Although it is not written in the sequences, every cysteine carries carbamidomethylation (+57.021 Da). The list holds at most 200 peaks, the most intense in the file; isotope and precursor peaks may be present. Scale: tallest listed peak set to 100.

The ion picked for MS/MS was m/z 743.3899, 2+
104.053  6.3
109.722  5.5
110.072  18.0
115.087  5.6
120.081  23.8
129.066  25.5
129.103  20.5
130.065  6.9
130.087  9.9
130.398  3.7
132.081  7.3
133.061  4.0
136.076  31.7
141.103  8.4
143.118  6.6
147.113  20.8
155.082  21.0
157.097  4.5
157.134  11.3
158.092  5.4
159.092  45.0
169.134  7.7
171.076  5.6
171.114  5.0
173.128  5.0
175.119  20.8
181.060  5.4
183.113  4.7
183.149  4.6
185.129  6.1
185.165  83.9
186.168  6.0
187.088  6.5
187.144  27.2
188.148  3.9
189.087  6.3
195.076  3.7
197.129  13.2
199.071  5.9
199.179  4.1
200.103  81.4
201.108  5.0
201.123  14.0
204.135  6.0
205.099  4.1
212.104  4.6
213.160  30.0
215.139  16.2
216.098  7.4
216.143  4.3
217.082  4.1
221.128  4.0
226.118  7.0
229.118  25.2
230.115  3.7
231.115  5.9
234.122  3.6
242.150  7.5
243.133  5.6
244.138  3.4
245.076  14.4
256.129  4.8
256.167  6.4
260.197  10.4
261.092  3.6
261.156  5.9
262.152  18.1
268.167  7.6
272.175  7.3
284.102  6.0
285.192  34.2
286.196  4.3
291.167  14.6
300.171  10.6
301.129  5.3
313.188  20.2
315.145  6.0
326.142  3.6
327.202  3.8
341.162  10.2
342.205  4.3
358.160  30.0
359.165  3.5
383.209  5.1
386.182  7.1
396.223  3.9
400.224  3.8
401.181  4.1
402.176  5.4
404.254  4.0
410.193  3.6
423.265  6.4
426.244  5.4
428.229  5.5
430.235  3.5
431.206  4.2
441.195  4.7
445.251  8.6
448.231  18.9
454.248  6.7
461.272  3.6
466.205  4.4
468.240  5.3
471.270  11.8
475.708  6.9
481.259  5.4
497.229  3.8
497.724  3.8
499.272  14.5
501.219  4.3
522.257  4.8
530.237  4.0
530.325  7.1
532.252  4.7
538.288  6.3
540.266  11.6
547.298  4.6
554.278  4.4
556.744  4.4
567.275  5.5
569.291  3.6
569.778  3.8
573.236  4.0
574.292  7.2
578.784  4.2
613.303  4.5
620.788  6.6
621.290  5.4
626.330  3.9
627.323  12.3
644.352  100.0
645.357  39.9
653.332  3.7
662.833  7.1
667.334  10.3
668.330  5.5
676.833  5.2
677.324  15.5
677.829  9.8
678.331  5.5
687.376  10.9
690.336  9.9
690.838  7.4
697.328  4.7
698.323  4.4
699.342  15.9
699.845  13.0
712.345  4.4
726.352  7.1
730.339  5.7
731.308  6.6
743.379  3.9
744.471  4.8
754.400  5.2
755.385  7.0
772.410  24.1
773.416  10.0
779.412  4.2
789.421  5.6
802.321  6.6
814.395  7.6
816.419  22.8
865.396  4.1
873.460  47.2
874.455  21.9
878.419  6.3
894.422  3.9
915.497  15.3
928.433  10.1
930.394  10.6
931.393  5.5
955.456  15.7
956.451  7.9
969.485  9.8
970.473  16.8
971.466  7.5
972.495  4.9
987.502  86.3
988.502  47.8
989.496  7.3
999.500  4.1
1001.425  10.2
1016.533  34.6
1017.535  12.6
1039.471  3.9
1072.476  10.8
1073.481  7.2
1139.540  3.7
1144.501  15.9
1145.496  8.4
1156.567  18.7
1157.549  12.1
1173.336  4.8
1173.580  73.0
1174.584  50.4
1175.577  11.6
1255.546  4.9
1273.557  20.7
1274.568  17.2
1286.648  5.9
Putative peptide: AGALWNTQPVWSR 90%
Elemental formula: C68H100N20O18 | Mass error: +8.6 ppm | Matched intensity: 38% | Bonds covered: 11 of 12 | Neutral mass: 1484.765 Da | Order not fixed by the main ion series: A1-G2
Fragment assignments: 129.07 b2, 158.09 y1-NH3, 159.09 imm. W, 175.12 y1, 200.10 b3, 201.11 b3 isotope, 242.15 int. GAL, 262.15 y2, 285.19 a4, 286.20 a4 isotope, 313.19 b4, 383.21 int. PVW, 402.18 int. WNT, 428.23 y7-H2O 2+, 431.21 y3-NH3, 448.23 y3, 471.27 a5, 481.26 b5-H2O, 499.27 b5, 530.24 int. WNTQ, 547.30 y4, 578.78 y9-NH3 2+, 627.32 y5-NH3, 644.35 y5, 645.36 y5 isotope, 697.33 b7-NH3, 754.40 y6-H2O, 755.39 y6-NH3, 772.41 y6, 773.42 y6 isotope, 873.46 y7, 969.49 y8-H2O, 970.47 y8-NH3, 987.50 y8, 988.50 y8 isotope, 1173.58 y9, 1174.58 y9 isotope

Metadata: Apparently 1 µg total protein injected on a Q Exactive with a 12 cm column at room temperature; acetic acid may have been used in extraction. The protein sample was treated with trypsin for digestion. The spectra were recorded with HCD fragmentation.